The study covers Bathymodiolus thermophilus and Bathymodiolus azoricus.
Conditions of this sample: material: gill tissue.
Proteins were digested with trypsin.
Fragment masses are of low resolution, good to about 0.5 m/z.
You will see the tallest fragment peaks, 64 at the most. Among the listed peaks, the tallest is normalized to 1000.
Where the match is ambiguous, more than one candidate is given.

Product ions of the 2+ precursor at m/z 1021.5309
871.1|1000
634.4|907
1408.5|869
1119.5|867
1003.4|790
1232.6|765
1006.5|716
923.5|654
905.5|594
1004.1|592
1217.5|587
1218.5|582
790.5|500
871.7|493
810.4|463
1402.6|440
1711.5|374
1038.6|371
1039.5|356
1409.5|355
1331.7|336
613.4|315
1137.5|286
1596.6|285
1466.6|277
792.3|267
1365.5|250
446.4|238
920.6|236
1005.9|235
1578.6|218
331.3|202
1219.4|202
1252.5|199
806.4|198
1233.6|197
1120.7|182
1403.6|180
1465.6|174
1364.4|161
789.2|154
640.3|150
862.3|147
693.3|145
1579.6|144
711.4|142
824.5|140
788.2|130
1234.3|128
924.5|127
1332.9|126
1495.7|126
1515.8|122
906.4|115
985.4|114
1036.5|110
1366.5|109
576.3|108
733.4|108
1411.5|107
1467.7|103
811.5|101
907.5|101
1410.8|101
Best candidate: SDVPQIAVIITDGVSTDPSK
Confidence: 90%
PTMs: none | Molecular formula: C88H148N22O33 | Calculated monoisotopic mass: 2041.0579 Da | Error: -5.2 ppm | Explained intensity: 59% | Bond coverage: 15 of 19 | Order taken from the database: S1-D2, P4-Q5, P18-K20
Fragment ions:
871.1|1000 <y17^2>
634.4|907 <y6>
1408.5|869 <b14>
1119.5|867 <y11>
1003.4|790 <none>
1232.6|765 <y12>
1006.5|716 <y10>
923.5|654 <b9>
905.5|594 <y9>
1004.1|592 <none>
1217.5|587 <none>
1218.5|582 <none>
790.5|500 <y8>
871.7|493 <none>
810.4|463 <b8>
1402.6|440 <y14>
1711.5|374 <none>
1038.6|371 <none>
1039.5|356 <none>
1409.5|355 <b14 iso1>
1331.7|336 <y13>
613.4|315 <none>
1137.5|286 <b11>
1596.6|285 <b16>
1466.6|277 <none>
792.3|267 <b8-H2O>
1365.5|250 <none>
446.4|238 <y4>
920.6|236 <y18^2>
1005.9|235 <none>
1578.6|218 <none>
331.3|202 <y3>
1219.4|202 <none>
1252.5|199 <b12>
806.4|198 <none>
1233.6|197 <y12 iso1>
1120.7|182 <none>
1403.6|180 <y14 iso1>
1465.6|174 <none>
1364.4|161 <none>
789.2|154 <none>
640.3|150 <b6>
862.3|147 <none>
693.3|145 <b7-H2O>
1579.6|144 <none>
711.4|142 <b7>
824.5|140 <none>
788.2|130 <none>
1234.3|128 <none>
924.5|127 <b9 iso1>
1332.9|126 <y13 iso1>
1495.7|126 <b15>
1515.8|122 <y15>
906.4|115 <none>
985.4|114 <none>
1036.5|110 <b10>
1366.5|109 <none>
576.3|108 <none>
733.4|108 <y7>
1411.5|107 <none>
1467.7|103 <none>
811.5|101 <b8 iso1>
907.5|101 <none>
1410.8|101 <none>